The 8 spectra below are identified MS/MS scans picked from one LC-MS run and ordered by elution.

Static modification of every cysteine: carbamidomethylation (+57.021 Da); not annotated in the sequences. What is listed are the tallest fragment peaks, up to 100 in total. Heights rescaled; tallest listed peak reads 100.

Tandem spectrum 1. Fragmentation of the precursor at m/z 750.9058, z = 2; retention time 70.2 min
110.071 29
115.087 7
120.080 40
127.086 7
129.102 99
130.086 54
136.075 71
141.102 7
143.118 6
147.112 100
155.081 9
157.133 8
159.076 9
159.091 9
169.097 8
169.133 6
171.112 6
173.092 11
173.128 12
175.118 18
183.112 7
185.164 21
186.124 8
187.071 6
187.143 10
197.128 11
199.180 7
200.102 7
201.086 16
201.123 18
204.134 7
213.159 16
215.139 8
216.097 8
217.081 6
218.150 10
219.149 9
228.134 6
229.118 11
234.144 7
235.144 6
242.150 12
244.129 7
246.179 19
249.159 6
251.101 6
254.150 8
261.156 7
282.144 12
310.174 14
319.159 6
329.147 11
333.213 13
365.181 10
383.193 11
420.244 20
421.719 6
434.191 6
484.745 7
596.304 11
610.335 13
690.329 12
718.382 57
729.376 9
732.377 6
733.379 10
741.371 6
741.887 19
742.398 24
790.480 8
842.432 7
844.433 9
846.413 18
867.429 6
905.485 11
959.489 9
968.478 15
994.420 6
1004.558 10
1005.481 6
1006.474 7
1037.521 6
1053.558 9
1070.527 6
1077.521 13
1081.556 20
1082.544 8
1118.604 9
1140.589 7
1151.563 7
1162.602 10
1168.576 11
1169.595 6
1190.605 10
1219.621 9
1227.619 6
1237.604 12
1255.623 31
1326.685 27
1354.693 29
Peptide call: [Gln->pyro-Glu]-QAVTNVDRTISSVK [99%]
Fragment ions: {"129.102": "y1-18", "130.086": "y1-17", "147.112": "y1", "155.081": "a2", "246.179": "y2", "254.150": "a3", "282.144": "b3", "329.147": "internal-NVD", "333.213": "y3", "365.181": "b4-18", "383.193": "b4", "420.244": "y4", "484.745": "b9^2", "596.304": "b6", "610.335": "y11^2", "741.887": "parent-18^2", "742.398": "parent-17^2", "790.480": "y7", "867.429": "b8", "968.478": "b9", "1004.558": "y9", "1053.558": "a10", "1081.556": "b10", "1118.604": "y10", "1151.563": "b11-17", "1168.576": "b11", "1237.604": "b12-18", "1255.623": "b12", "1354.693": "b13"}

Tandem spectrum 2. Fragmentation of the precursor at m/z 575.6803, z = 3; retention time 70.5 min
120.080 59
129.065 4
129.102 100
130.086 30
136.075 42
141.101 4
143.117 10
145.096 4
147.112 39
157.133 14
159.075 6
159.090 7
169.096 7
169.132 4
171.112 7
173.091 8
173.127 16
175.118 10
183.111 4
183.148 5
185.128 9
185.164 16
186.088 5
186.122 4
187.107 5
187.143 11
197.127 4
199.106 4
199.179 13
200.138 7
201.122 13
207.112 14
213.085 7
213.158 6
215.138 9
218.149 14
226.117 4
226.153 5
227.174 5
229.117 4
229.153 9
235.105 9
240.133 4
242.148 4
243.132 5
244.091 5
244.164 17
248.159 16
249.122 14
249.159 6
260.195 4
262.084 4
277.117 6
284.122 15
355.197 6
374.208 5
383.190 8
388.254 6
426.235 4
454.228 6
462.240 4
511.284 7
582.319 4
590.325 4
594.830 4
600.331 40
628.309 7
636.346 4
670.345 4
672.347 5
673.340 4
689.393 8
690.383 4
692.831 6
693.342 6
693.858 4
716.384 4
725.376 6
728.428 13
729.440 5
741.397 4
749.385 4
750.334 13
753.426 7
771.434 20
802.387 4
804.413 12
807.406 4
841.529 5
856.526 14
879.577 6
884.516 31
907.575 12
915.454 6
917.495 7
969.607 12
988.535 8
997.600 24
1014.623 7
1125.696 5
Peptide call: ALERTLSIIKPDAVAK [99%]
Fragment ions: {"129.102": "y1-18", "130.086": "y1-17", "147.112": "y1", "157.133": "a2", "185.128": "b2", "200.138": "y2-18", "201.122": "y2-17", "218.149": "y2", "242.148": "internal-AVA", "284.122": "internal-PDA", "383.190": "internal-PDAV", "388.254": "y4", "454.228": "internal-PDAVA", "582.319": "y6-18", "600.331": "y6", "728.428": "y7", "753.426": "b7-18", "771.434": "b7", "856.526": "a8", "884.516": "b8", "969.607": "a9", "997.600": "b9", "1125.696": "b10"}

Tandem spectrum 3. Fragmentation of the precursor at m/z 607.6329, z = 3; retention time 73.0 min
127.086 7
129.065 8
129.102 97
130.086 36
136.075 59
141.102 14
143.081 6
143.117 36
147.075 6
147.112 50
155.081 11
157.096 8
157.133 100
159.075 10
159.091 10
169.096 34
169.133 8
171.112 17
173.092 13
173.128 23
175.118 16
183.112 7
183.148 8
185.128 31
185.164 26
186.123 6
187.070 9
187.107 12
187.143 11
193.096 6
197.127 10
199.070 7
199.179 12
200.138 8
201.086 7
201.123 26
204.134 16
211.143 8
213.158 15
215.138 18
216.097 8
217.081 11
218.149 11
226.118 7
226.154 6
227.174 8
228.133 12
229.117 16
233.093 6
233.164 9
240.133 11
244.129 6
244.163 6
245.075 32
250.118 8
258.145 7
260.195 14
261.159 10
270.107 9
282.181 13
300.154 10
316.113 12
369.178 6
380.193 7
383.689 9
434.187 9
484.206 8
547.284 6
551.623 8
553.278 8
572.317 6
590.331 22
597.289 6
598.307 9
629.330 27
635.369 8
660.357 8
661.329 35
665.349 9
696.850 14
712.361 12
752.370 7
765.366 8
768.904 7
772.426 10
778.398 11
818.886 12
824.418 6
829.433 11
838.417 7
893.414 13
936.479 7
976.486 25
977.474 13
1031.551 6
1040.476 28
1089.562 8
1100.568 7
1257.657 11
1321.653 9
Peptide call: ALDEAPAIFQEM[Oxidation]REGK [99%]
Fragment ions: {"129.102": "y1-18", "130.086": "y1-17", "147.112": "y1", "157.133": "a2", "185.128": "b2", "186.123": "y2-18", "187.107": "y2-17", "204.134": "y2", "240.133": "internal-APA", "282.181": "internal-PAI", "300.154": "b3", "316.113": "internal-DEA", "369.178": "internal-EAPA", "572.317": "y5-64", "597.289": "b6", "629.330": "y11-64^2", "661.329": "y11^2", "696.850": "y12^2", "752.370": "y13-18^2", "818.886": "y14^2", "893.414": "y7", "976.486": "y8-64", "1040.476": "y8", "1089.562": "y9-64", "1257.657": "y11-64", "1321.653": "y11"}

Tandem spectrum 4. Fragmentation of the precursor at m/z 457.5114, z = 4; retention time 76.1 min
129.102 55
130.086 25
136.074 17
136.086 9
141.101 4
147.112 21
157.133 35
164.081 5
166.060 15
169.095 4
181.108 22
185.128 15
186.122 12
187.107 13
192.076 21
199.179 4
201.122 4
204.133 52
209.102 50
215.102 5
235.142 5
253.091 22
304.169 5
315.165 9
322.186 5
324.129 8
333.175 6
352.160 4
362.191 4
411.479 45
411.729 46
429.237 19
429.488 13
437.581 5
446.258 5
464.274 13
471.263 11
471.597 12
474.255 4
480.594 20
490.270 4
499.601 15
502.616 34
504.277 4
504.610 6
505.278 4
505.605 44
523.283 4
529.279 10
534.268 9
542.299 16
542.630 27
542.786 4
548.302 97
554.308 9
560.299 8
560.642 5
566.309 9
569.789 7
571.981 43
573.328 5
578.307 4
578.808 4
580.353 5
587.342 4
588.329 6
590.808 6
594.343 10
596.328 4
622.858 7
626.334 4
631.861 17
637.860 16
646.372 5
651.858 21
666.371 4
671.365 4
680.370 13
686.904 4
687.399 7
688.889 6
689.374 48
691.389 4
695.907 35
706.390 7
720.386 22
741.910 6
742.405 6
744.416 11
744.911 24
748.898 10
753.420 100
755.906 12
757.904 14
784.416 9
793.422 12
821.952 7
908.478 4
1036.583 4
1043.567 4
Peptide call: IAHDVVRSAYRIIEGK [99%]
Fragment ions: {"129.102": "y1-18", "130.086": "y1-17", "136.074": "imm Y", "147.112": "y1", "157.133": "a2", "181.108": "internal-AH-28", "185.128": "b2", "186.122": "y2-18", "187.107": "y2-17", "204.133": "y2", "209.102": "internal-AH", "215.102": "internal-DV", "253.091": "internal-HD", "315.165": "y3-18", "322.186": "b3", "324.129": "internal-AHD", "333.175": "y3", "352.160": "internal-HDV", "411.479": "y14^4", "411.729": "y14^4 13C", "429.237": "y15^4", "429.488": "y15^4 13C", "446.258": "y4", "464.274": "y12^3", "502.616": "y13^3", "548.302": "y14^3", "571.981": "y15^3", "588.329": "y10-17^2", "626.334": "b11-17^2", "637.860": "y11-17^2", "646.372": "y11^2", "686.904": "y12-18^2", "687.399": "y12-17^2", "691.389": "b12^2", "695.907": "y12^2", "744.416": "y13-18^2", "744.911": "y13-17^2", "753.420": "y13^2", "821.952": "y14^2"}

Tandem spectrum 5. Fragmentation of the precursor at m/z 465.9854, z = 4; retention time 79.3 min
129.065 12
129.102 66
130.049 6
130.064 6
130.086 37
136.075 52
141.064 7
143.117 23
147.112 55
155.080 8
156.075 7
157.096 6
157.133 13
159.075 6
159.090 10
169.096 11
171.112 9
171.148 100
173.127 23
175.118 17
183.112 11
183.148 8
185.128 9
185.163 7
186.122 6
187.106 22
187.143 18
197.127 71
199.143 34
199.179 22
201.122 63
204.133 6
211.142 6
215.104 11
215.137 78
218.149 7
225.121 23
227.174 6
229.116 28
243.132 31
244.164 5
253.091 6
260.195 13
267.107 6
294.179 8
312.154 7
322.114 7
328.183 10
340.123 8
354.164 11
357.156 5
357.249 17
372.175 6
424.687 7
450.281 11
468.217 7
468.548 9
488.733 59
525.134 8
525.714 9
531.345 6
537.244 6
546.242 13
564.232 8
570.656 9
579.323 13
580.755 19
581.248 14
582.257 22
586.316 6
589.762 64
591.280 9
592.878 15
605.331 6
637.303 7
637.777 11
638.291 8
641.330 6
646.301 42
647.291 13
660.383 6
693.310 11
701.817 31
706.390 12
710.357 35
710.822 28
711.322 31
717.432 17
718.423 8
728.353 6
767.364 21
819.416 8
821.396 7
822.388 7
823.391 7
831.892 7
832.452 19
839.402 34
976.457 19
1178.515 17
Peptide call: VVELEISDHEMERFK [99%]
Fragment ions: {"129.102": "y1-18", "130.086": "y1-17", "147.112": "y1", "171.148": "a2", "199.143": "b2", "294.179": "y2", "322.114": "internal-SDH-18", "328.183": "b3", "340.123": "internal-SDH", "354.164": "internal-ELE-18", "372.175": "internal-ELE", "450.281": "y3", "488.733": "y7^2", "537.244": "y8-18^2", "546.242": "y8^2", "579.323": "y4", "580.755": "y9-18^2", "581.248": "y9-17^2", "589.762": "y9^2", "637.303": "y10-18^2", "646.301": "y10^2", "701.817": "y11-18^2", "710.357": "y5", "710.822": "y11^2", "711.322": "y11^2 13C", "767.364": "y12^2", "821.396": "y6-18", "822.388": "y6-17", "823.391": "y6-17 13C", "831.892": "y13^2", "839.402": "y6", "976.457": "y7", "1178.515": "y9"}

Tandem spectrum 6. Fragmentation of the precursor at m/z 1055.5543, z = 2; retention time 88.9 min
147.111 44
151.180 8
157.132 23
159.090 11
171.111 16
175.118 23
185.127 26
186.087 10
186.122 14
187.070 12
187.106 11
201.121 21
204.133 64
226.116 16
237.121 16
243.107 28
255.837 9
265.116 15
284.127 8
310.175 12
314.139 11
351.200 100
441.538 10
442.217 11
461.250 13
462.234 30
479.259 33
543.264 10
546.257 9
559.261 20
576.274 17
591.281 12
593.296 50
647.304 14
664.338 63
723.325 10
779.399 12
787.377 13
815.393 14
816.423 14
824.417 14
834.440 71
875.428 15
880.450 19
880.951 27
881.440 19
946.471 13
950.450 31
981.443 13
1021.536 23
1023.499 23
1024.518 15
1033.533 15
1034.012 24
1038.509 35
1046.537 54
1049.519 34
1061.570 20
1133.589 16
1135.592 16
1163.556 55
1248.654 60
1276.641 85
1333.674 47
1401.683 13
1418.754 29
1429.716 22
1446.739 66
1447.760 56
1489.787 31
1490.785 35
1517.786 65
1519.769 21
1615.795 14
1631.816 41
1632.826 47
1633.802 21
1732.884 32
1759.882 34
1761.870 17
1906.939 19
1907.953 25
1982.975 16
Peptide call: LAETTYRDVNIGLANQFGK [99%]
Fragment ions: {"147.111": "y1", "157.132": "a2", "171.111": "internal-IG", "185.127": "b2", "186.087": "internal-AN", "186.122": "y2-18", "187.106": "y2-17", "204.133": "y2", "237.121": "internal-TY-28", "243.107": "internal-NQ", "265.116": "internal-TY", "351.200": "y3", "461.250": "y4-18", "462.234": "y4-17", "479.259": "y4", "576.274": "y5-17", "593.296": "y5", "647.304": "y6-17", "664.338": "y6", "816.423": "b15^2", "834.440": "y8", "880.450": "b16^2", "880.951": "b16^2 13C", "950.450": "b8", "1046.537": "parent-18^2", "1049.519": "b9", "1061.570": "y10", "1163.556": "b10", "1248.654": "a11", "1276.641": "b11", "1333.674": "b12", "1418.754": "a13", "1429.716": "b13-17", "1446.739": "b13", "1489.787": "a14", "1490.785": "a14 13C", "1517.786": "b14", "1631.816": "b15", "1632.826": "b15 13C", "1759.882": "b16", "1906.939": "b17", "1907.953": "y17-18"}

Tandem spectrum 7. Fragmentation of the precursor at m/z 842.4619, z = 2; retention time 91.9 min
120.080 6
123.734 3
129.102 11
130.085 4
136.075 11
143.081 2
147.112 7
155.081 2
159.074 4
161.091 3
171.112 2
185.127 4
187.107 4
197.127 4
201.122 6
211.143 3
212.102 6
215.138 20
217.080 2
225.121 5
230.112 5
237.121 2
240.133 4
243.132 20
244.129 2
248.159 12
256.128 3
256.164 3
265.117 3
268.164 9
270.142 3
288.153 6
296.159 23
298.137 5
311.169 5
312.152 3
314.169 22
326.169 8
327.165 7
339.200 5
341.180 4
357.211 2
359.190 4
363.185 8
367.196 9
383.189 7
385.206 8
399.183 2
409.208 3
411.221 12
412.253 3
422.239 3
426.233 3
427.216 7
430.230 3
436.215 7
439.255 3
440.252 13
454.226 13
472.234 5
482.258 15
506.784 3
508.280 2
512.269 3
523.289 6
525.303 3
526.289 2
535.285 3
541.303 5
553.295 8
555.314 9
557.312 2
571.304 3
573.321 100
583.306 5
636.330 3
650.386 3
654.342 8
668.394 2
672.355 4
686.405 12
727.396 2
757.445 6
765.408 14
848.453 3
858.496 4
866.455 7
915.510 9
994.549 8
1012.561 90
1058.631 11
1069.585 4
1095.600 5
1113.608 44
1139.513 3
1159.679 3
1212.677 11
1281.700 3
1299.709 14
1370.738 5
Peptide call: ELAASVTPGTALPLDTK [99%]
Fragment ions: {"129.102": "y1-18", "130.085": "y1-17", "143.081": "internal-AA", "147.112": "y1", "155.081": "internal-PG", "159.074": "internal-AS", "185.127": "internal-LA", "187.107": "internal-SV", "201.122": "internal-VT", "211.143": "internal-LP", "212.102": "internal-AAS-18", "215.138": "a2", "217.080": "internal-DT", "225.121": "b2-18", "230.112": "internal-AAS", "243.132": "b2", "248.159": "y2", "256.128": "internal-TPG", "256.164": "internal-LAA", "270.142": "internal-SVT-18", "288.153": "internal-SVT", "296.159": "b3-18", "314.169": "b3", "326.169": "internal-PLD", "327.165": "internal-PGTA", "357.211": "a4", "359.190": "internal-ASVT", "363.185": "y3", "367.196": "b4-18", "385.206": "b4", "427.216": "internal-PLDT", "439.255": "internal-LPLD", "454.226": "b5-18", "472.234": "b5", "506.784": "y10^2", "553.295": "b6-18", "555.314": "y5-18", "557.312": "y11^2", "571.304": "b6", "573.321": "y5", "654.342": "b7-18", "668.394": "y6-18", "672.355": "b7", "686.405": "y6", "757.445": "y7", "858.496": "y8", "915.510": "y9", "994.549": "y10-18", "1012.561": "y10", "1095.600": "y11-18", "1113.608": "y11", "1212.677": "y12", "1281.700": "y13-18", "1299.709": "y13", "1370.738": "y14"}

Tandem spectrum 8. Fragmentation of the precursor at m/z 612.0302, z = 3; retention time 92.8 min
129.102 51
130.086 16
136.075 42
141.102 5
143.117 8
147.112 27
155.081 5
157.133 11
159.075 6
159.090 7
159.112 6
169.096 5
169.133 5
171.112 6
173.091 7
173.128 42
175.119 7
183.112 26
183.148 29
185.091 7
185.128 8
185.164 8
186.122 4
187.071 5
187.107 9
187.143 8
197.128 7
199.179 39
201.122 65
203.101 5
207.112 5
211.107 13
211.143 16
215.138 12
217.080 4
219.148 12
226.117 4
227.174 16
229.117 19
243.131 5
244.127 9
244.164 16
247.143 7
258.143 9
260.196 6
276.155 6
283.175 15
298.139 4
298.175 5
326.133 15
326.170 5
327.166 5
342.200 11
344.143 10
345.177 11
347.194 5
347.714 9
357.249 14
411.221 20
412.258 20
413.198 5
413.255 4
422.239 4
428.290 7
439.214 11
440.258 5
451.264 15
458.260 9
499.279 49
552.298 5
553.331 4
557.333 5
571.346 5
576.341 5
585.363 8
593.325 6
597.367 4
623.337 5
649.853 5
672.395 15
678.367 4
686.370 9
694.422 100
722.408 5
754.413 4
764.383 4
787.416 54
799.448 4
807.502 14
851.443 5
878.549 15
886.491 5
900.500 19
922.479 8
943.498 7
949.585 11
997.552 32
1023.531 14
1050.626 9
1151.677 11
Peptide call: EVDIIITTAAIPGKPAPK [99%]
Fragment ions: {"129.102": "y1-18", "130.086": "y1-17", "147.112": "y1", "201.122": "a2", "211.107": "b2-18", "226.117": "internal-TAA-18", "229.117": "b2", "244.127": "internal-TAA", "244.164": "y2", "283.175": "internal-PGK", "298.175": "y3-17", "326.133": "b3-18", "342.200": "internal-DII", "344.143": "b3", "345.177": "internal-TTAA", "347.714": "y7^2", "412.258": "y4", "439.214": "b4-18", "451.264": "internal-PGKPA", "552.298": "b5-18", "576.341": "y12^2", "597.367": "y6", "694.422": "y7", "807.502": "y8", "878.549": "y9", "949.585": "y10", "1050.626": "y11", "1151.677": "y12"}

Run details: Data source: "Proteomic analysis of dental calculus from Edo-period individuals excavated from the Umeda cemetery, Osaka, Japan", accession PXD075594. Palaeoproteomic analysis of dental calculus from premodern commoners buried in an urban cemetery, used to identify dietary proteins and assess the accessibility of food items. Calculus from each individual was extracted separately, and EDTA and pellet fractions were analysed by LC-MS/MS alongside bone collagen stable isotope analysis. Sample details: organism: Homo sapiens; material: dental calculus (archaeological). enzyme=trypsin. Recorded with HCD fragmentation (instrument: Q Exactive Plus).